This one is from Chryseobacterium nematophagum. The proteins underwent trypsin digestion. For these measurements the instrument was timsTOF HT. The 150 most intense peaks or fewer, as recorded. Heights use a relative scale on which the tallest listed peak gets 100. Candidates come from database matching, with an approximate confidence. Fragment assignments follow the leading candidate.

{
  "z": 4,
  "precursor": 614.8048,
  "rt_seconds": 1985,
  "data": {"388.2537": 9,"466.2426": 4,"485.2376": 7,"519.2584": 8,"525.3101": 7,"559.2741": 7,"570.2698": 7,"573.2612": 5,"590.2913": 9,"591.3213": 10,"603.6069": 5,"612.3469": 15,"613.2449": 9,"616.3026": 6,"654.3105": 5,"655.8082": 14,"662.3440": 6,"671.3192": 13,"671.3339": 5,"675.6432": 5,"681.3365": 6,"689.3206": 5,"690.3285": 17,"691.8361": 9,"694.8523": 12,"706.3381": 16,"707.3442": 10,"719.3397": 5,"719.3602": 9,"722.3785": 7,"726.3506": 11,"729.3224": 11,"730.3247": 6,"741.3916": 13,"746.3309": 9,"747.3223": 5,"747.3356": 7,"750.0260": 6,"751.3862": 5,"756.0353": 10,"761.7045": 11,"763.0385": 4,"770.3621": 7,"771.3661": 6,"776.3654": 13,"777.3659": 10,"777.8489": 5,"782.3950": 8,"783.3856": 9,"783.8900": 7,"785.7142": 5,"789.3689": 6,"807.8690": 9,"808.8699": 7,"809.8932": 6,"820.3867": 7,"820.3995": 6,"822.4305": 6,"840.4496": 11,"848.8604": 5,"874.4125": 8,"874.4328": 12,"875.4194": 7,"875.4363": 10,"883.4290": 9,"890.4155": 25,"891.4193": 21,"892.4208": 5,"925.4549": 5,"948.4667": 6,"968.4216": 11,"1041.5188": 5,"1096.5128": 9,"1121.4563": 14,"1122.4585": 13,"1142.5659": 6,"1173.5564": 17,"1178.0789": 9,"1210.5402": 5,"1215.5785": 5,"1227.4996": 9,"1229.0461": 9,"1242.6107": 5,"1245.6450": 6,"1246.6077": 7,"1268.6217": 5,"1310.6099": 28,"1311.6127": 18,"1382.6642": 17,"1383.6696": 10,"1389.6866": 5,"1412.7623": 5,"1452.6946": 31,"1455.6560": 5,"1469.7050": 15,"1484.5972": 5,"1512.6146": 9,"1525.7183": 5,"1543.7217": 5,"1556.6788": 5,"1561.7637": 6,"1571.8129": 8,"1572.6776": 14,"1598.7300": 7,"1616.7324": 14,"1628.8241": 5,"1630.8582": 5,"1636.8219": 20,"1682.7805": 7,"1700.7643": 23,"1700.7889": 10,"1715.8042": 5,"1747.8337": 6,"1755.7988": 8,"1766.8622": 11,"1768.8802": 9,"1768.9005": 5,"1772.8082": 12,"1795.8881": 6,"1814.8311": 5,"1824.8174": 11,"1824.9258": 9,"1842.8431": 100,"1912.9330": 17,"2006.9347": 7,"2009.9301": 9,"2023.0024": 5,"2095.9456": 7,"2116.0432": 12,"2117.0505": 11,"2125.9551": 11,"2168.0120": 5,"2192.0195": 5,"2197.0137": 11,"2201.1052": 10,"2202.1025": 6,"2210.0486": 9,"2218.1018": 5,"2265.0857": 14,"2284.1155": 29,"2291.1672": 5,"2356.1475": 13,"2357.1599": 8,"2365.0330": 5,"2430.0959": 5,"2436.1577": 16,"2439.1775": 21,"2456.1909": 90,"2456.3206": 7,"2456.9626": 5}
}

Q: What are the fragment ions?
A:
ion	m/z
y4	388.2537
y5	525.3101
y6	612.3469
y7	741.3916
y8	840.4496
y11	1173.5564
y12	1310.6099
y12++	655.8082
y14	1452.6946
y15++	783.3856
y16	1636.8219
y17++	883.4290
y18	1912.9330
y21	2284.1155
y21++	1142.5659
y22++	1178.0789
y22+++	785.7142
b7	820.3867
b14	1469.7050
b15	1616.7324
b16	1715.8042
b19+++	690.3285
b20	2125.9551
b21	2197.0137
y8-H2O	822.4305
y9-H2O++	485.2376
y10-NH3	1041.5188
y16-H2O++	809.8932
y17-H2O	1747.8337
y17-H2O++	874.4328
y18-NH3++	948.4667
y19-H2O	2023.0024
b14-H2O++	726.3506
b15-H2O	1598.7300
p	2456.1909
ENKF internal	519.2584
y15++ iso1	783.8900
y12 iso1	1311.6127

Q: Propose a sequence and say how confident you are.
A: TAENKFEALAAHDAM(ox)VESHGALK, high, 99%

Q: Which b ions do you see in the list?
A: b7, b14, b15, b16, b19, b20 and b21.

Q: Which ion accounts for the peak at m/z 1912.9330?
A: m/z 1912.9330 represents y18, namely the last 18 residues (FEALAAHDAMVESHGALK), charge 1+.

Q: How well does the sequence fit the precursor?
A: Computed m/z 614.8023, giving +4.0 ppm error.

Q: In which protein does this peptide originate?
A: Fumarate hydratase class II (fumC, A0A3M7LEN2), residues 260 to 282.